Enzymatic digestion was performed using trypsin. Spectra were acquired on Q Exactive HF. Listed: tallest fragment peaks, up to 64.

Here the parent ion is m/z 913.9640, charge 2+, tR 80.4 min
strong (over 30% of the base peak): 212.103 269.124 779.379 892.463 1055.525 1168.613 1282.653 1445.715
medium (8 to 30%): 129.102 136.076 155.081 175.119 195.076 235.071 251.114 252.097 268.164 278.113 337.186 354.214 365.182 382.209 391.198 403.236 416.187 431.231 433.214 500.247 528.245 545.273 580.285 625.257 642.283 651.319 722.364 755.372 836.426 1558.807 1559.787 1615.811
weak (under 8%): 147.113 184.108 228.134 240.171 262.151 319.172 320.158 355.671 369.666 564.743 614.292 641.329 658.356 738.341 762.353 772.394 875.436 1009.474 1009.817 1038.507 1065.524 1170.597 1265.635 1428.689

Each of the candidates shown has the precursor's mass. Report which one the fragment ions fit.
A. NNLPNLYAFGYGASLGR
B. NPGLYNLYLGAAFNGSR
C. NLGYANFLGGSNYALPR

The answer is B. Matched b and y ions by option: 1 for A, 20 for B and 2 for C.

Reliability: confident
Fragment assignments:
136.076	imm. Y
155.081	internal-PG
175.119	y1
184.108	a2
195.076	b2-NH3
212.103	b2
228.134	internal-NL
251.114	b3-H2O
252.097	b3-NH3
262.151	y2
268.164	internal-PGL
269.124	b3
278.113	internal-YN
319.172	y3
354.214	a4
365.182	b4-NH3
382.209	b4
391.198	internal-LYN
416.187	y4-NH3
431.231	internal-PGLY
433.214	y4
528.245	b5-NH3
545.273	b5
580.285	y5
642.283	b6-NH3
651.319	y6
658.356	internal-PGLYNL
722.364	y7
755.372	b7-NH3
762.353	y8-NH3
772.394	b7
779.379	y8
875.436	y9-NH3
892.463	y9
1038.507	y10-NH3
1055.525	y10
1168.613	y11
1265.635	y12-NH3
1282.653	y12
1428.689	y13-NH3
1445.715	y13
1558.807	y14
1615.811	y15